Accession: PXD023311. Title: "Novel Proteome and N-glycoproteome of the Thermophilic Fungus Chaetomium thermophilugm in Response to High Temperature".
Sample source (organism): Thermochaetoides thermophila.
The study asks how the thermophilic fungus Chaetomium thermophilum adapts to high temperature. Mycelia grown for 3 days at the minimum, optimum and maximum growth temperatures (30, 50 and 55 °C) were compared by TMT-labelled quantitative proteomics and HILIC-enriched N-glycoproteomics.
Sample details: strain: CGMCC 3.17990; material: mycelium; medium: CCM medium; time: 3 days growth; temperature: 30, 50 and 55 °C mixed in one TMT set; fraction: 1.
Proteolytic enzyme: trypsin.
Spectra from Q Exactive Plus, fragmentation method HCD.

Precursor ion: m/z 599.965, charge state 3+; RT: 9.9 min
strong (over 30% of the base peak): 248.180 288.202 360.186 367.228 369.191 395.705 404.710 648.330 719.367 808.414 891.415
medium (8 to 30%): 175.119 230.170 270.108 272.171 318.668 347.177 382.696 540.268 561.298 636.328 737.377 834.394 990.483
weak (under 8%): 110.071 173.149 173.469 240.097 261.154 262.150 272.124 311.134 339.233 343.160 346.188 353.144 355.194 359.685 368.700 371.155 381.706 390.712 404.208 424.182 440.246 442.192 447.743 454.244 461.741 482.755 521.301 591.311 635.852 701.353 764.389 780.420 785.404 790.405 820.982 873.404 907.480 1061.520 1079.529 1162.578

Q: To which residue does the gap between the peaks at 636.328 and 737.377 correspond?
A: The interval measures 101.049 and matches threonine (T), residue mass 101.048.

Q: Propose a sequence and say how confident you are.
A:
1. (tmt)-HPGDTAVGDASGTDIR 99%

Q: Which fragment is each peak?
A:
- 891.415: y9
- 360.186: y7++
- 367.228: b1
- 288.202: y2
- 369.191: b5++
- 719.367: y7
- 404.710: b6++
- 808.414: b6
- 648.330: y6
- 395.705: b6-H2O++
- 990.483: y10
- 318.668: b4++
- 834.394: y8
- 561.298: y5
- 636.328: b4
- 540.268: b9++
- 175.119: y1
- 737.377: b5
- 230.170: tag ion
- 270.108: int. PGD
- 780.420: a6
- 873.404: y9-H2O
- 790.405: b6-H2O
- 339.233: a1
- 1061.520: y11
- 442.192: int. PGDTA
- 907.480: b7
- 272.124: int. VGD
- 371.155: int. PGDT
- 454.244: b7++
- 261.154: b3++
- 482.755: b8++
- 110.071: imm(H)
- 521.301: b3
- 701.353: y7-H2O
- 1162.578: y12
- 1079.529: b9
- 343.160: int. AVGD

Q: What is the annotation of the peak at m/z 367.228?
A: The signal at m/z 367.228 corresponds to b1, namely the first residue (H), charge 1+.